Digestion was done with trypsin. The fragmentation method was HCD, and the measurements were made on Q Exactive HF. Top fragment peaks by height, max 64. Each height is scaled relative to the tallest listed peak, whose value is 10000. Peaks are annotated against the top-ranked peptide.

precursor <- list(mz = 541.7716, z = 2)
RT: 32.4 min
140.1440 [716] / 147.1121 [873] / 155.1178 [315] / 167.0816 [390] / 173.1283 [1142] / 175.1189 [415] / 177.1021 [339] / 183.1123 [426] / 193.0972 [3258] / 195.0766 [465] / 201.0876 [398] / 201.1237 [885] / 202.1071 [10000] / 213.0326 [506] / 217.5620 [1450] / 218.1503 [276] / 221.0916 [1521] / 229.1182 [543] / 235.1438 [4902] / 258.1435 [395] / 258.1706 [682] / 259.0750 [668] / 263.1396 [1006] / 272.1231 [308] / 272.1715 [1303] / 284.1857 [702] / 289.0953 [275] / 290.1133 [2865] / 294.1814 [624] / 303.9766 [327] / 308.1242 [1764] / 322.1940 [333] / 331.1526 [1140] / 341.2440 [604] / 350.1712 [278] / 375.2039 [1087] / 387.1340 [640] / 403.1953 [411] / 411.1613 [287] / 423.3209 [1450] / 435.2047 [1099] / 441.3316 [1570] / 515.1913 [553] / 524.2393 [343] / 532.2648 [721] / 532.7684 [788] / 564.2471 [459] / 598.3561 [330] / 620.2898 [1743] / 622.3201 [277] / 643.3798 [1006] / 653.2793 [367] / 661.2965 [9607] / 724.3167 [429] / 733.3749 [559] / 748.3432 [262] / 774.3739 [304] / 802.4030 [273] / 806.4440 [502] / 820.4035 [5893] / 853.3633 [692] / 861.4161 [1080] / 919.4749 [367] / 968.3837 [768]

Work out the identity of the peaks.
147.1121  y(1)
620.2898  y(6)
733.3749  y(7)
820.4035  y(8)
919.4749  y(9)
263.1396  b(2)
350.1712  b(3)
258.1435  y(2)-H2O
802.4030  y(8)-H2O
235.1438  a(2)
532.7684  precursor-H2O++

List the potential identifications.
  YVSLGSEAEK: firm
Likely also present: LDEAEDDFK, 2+, precursor 541.24. Ions: b(2) 229.1182, y(2) 294.1814, y(4) 524.2393, y(5) 653.2793, y(6) 724.3167, y(7) 853.3633, y(8) 968.3837